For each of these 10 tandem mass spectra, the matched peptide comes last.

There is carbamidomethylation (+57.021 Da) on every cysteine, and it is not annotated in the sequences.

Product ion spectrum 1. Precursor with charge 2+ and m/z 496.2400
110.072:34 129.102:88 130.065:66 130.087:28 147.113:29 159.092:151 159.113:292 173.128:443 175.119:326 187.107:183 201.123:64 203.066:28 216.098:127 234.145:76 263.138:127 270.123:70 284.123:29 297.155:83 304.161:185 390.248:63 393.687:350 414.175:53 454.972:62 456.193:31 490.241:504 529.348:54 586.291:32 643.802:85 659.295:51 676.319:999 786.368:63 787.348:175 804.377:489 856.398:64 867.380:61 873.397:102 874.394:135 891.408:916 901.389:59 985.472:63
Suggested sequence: VSQWWER isolated at M+1
Match confidence: 90%
Modified residues: none | Theoretical neutral mass: 989.4719 Da | Species: Homo sapiens | Observed mass: 990.465 Da (M+1 peak)
Assigned peaks:
175.119 y1
304.161 y2
490.241 y3
676.319 y4
804.377 y5
891.408 y6
187.107 b2
659.295 y4-NH3
786.368 y5-H2O
787.348 y5-NH3
393.687 y5-H2O²⁺
873.397 y6-H2O
297.155 b3-H2O
159.113 a2
216.098 internal-SQ
159.092 imm. W
874.394 y6-H2O iso1

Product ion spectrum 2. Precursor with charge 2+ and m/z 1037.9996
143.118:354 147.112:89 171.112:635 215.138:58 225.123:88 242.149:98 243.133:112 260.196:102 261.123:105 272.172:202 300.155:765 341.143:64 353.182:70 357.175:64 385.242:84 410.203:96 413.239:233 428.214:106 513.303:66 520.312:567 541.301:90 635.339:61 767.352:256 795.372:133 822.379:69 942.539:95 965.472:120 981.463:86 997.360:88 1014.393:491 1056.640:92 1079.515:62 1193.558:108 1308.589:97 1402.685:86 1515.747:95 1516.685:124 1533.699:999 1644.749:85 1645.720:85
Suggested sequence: GLELQPQDNNGLCDPYIK isolated at M+1
Match confidence: 90%
Modified residues: only the fixed ones | Theoretical neutral mass: 2072.9837 Da | Species: Homo sapiens | Observed mass: 2073.985 Da (M+1 peak)
Assigned peaks:
147.112 y1
260.196 y2
520.312 y4
635.339 y5
795.372 y6
965.472 y8
1079.515 y9
1193.558 y10
1308.589 y11
1533.699 y13
767.352 y13²⁺
171.112 b2
300.155 b3
413.239 b4
541.301 b5
822.379 y14-H2O²⁺
143.118 a2
385.242 a4
513.303 a5
215.138 internal-LE-CO
225.123 internal-LE-H2O
242.149 internal-LQ
243.133 internal-LE
261.123 internal-PY
341.143 internal-PQD

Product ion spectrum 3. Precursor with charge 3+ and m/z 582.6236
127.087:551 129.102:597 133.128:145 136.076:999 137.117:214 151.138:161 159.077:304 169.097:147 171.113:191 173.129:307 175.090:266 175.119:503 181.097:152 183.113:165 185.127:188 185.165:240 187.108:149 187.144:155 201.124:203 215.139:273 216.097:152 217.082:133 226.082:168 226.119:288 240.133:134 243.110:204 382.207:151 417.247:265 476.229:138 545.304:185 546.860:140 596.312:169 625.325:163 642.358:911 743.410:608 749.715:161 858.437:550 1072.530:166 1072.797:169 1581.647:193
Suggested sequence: AMNQQTTLDTPQLER
Match confidence: 90%
Modified residues: none | Theoretical neutral mass: 1744.8414 Da | Error: +4.3 ppm | Species: Homo sapiens | Observed mass: 1744.849 Da
Assigned peaks:
175.119 y1
417.247 y3
545.304 y4
642.358 y5
743.410 y6
858.437 y7
625.325 y5-NH3
175.090 a2

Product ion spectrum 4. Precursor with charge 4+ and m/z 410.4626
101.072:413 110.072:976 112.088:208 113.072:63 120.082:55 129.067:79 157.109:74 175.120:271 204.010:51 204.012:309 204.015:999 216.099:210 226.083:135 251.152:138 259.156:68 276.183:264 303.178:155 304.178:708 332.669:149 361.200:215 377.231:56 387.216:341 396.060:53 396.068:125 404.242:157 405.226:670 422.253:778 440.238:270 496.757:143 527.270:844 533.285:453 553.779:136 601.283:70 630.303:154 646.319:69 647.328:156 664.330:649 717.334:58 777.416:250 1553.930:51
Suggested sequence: RFTQNSQLHSHQR
Match confidence: 99%
Modified residues: none | Theoretical neutral mass: 1637.8135 Da | Error: +4.8 ppm | Species: Homo sapiens | Observed mass: 1637.821 Da
Assigned peaks:
175.120 y1
303.178 y2
440.238 y3
527.270 y4
664.330 y5
332.669 y5²⁺
777.416 y6
496.757 y8²⁺
553.779 y9²⁺
304.178 b2
405.226 b3
533.285 b4
647.328 b5
157.109 y1-H2O
646.319 y5-H2O
387.216 b3-H2O
630.303 b5-NH3
717.334 b6-NH3
276.183 a2
377.231 a3
216.099 internal-SQ
251.152 internal-LH
101.072 imm. Q
110.072 imm. H
112.088 imm. R-NH3
120.082 imm. F

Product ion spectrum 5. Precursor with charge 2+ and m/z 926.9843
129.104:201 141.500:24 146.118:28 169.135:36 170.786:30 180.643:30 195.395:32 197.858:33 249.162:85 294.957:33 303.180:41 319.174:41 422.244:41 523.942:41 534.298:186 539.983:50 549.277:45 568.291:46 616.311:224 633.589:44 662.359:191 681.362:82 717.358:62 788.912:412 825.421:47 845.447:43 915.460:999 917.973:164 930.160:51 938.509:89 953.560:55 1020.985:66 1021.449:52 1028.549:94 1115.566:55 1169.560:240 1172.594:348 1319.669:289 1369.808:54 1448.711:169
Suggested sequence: YIKEFGSLPTTPSEQR
Match confidence: 99%
Modified residues: none | Theoretical neutral mass: 1851.9367 Da | Error: +9.4 ppm | Species: Homo sapiens | Observed mass: 1851.954 Da
Assigned peaks:
303.180 y2
616.311 y5
717.358 y6
915.460 y8
1028.549 y9
1115.566 y10
1172.594 y11
1319.669 y12
1448.711 y13
788.912 y14²⁺
845.447 y15²⁺
534.298 b4
681.362 b5
825.421 b7
938.509 b8
549.277 y10-H2O²⁺
249.162 a2
917.973 precursor-H2O²⁺

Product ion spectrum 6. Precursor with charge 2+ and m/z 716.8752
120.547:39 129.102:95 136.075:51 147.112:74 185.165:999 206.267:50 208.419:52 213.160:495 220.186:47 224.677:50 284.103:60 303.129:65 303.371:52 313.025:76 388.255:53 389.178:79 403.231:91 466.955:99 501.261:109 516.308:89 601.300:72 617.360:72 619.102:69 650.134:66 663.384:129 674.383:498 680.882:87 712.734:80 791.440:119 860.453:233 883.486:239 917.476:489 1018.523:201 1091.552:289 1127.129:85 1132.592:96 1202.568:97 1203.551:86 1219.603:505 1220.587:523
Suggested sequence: VLSN[Deamidated]TGWGQTQIK
Match confidence: 99%
Modified residues: deamidation on N4 | Theoretical neutral mass: 1431.7358 Da | Error: +0.0 ppm | Species: Homo sapiens | Observed mass: 1431.736 Da
Assigned peaks:
147.112 y1
388.255 y3
617.360 y5
674.383 y6
860.453 y7
917.476 y8
1018.523 y9
1220.587 y11
213.160 b2
129.102 y1-H2O
501.261 y9-NH3²⁺
1202.568 y11-H2O
1203.551 y11-NH3
185.165 a2

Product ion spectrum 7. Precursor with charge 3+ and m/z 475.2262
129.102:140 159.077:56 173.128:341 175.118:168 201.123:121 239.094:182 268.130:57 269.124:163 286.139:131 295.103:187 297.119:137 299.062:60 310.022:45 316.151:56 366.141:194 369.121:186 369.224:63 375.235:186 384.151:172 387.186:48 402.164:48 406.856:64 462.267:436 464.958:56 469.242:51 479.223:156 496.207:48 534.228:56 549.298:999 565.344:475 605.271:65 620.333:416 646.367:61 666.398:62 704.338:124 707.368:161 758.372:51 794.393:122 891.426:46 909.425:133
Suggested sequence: EGGASIDSSASSSLR
Match confidence: 99%
Modified residues: none | Theoretical neutral mass: 1422.6587 Da | Error: -1.3 ppm | Species: Homo sapiens | Observed mass: 1422.657 Da
Assigned peaks:
175.118 y1
375.235 y3
462.267 y4
549.298 y5
620.333 y6
707.368 y7
794.393 y8
909.425 y9
402.164 b5
891.426 y9-H2O
297.119 b4-H2O
384.151 b5-H2O
159.077 a2
173.128 internal-SI-CO
201.123 internal-SI
316.151 internal-SID
387.186 internal-ASID

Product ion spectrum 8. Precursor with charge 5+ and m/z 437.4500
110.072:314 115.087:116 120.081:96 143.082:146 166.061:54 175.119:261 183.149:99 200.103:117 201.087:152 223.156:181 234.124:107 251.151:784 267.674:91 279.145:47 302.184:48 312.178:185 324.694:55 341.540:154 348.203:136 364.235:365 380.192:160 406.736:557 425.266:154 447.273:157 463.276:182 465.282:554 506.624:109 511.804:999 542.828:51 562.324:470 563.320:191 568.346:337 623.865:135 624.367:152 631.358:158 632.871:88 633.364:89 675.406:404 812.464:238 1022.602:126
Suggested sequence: LHLTPSQAAQ[Deamidated]LPLHLHLHR
Match confidence: 85%
Alternatives: LHLTPSQ[Deamidated]AAQLPLHLHLHR (prob. 15%)
The fragments leave the site open.
Modified residues: deamidation on Q10 | Theoretical neutral mass: 2182.2123 Da | Error: +0.6 ppm | Species: Homo sapiens | Observed mass: 2182.214 Da
Assigned peaks, assuming the first:
175.119 y1
312.178 y2
425.266 y3
675.406 y5
812.464 y6
406.736 y6²⁺
463.276 y7²⁺
1022.602 y8
511.804 y8²⁺
341.540 y8³⁺
568.346 y9²⁺
632.871 y10²⁺
251.151 b2
364.235 b3
465.282 b4
447.273 b4-H2O
631.358 b6-H2O
223.156 a2
115.087 internal-AA-CO
143.082 internal-AA
200.103 internal-QA
201.087 internal-AQ[Deamidated]
348.203 internal-PLH
110.072 imm. H

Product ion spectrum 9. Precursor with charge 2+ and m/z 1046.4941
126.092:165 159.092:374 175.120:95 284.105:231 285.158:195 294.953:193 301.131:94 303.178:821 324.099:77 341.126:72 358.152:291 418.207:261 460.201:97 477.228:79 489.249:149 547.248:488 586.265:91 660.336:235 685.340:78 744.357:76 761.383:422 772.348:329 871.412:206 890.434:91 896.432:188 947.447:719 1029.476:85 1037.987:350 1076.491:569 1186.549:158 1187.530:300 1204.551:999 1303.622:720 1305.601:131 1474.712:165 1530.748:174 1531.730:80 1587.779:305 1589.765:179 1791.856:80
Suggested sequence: WNGFGGK[Acetyl]VQEGETIEDGAR
Match confidence: 99%
Modified residues: acetylation on K7 | Theoretical neutral mass: 2090.9657 Da | Error: +3.8 ppm | Species: Homo sapiens | Observed mass: 2090.974 Da
Assigned peaks:
175.120 y1
303.178 y3
418.207 y4
547.248 y5
660.336 y6
761.383 y7
890.434 y8
947.447 y9
1076.491 y10
1204.551 y11
1303.622 y12
1530.748 y14
1587.779 y15
1791.856 y17
896.432 y17²⁺
301.131 b2
358.152 b3
744.357 y7-NH3
1186.549 y11-H2O
1187.530 y11-NH3
284.105 b2-NH3
341.126 b3-NH3
772.348 b7-NH3
871.412 b8-NH3
1037.987 precursor-NH3²⁺
285.158 internal-GGK[Acetyl]
126.092 imm. K(ac)-NH3
159.092 imm. W

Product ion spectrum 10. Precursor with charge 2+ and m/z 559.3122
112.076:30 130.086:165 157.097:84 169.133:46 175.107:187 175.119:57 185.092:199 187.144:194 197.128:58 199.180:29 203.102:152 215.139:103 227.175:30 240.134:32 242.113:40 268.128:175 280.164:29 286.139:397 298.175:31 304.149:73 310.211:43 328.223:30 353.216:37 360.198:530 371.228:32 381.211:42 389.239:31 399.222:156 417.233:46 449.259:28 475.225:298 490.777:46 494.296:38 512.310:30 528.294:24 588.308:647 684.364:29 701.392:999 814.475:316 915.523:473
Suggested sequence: TTTILLDGQR
Match confidence: 99%
Modified residues: none | Theoretical neutral mass: 1116.6139 Da | Error: -3.6 ppm | Observed mass: 1116.610 Da
Assigned peaks:
175.119 y1
360.198 y3
475.225 y4
588.308 y5
701.392 y6
814.475 y7
915.523 y8
203.102 b2
304.149 b3
417.233 b4
684.364 y6-NH3
449.259 y8-H2O²⁺
185.092 b2-H2O
286.139 b3-H2O
399.222 b4-H2O
512.310 b5-H2O
175.107 a2
389.239 a4
187.144 internal-TI-CO
197.128 internal-TI-H2O
199.180 internal-IL-CO
215.139 internal-TI
227.175 internal-IL
310.211 internal-TIL-H2O
328.223 internal-TIL

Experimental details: Sample source (organism): Homo sapiens. The protease used was trypsin. Which fragmentation method? HCD.